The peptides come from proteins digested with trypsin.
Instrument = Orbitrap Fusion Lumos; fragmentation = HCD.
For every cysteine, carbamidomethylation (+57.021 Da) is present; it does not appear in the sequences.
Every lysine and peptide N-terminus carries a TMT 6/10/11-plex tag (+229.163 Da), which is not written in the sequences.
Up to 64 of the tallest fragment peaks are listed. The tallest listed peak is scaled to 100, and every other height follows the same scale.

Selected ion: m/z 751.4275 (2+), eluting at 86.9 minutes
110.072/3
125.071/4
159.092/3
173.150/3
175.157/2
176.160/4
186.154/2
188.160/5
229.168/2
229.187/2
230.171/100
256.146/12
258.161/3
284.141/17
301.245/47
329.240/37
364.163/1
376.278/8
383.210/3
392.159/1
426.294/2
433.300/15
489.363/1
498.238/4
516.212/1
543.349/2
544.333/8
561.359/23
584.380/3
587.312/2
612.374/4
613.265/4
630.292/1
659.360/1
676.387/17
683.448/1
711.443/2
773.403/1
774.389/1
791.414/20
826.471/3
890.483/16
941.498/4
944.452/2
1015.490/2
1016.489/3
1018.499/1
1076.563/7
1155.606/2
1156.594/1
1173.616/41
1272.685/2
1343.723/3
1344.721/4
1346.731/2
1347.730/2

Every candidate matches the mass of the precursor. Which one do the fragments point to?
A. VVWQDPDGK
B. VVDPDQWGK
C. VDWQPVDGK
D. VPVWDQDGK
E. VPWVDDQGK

Option E. Totals of matched b and y ions: 5 for A, 5 for B, 5 for C, 11 for D and 15 for E.

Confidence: 99%
Marked peaks: y1 (376.278), y2 (433.300), y3 (561.359), y4 (676.387), y5 (791.414), y6 (890.483), y7 (1076.563), y8 (1173.616), y8^2+ (587.312), b1 (329.240), b2 (426.294), b3 (612.374), b4 (711.443), b5 (826.471), b6 (941.498), y3-H2O (543.349), y3-NH3 (544.333), y4-NH3 (659.360), y5-H2O (773.403), y5-NH3 (774.389), y8-H2O (1155.606), y8-NH3 (1156.594), a1 (301.245), a3 (584.380), a4 (683.448), internal PW-CO (256.146), internal PW (284.141), internal PWV (383.210), internal PWVD (498.238), internal WVDD (516.212), internal PWVDD (613.265), imm(W) (159.092), whole tag (230.171)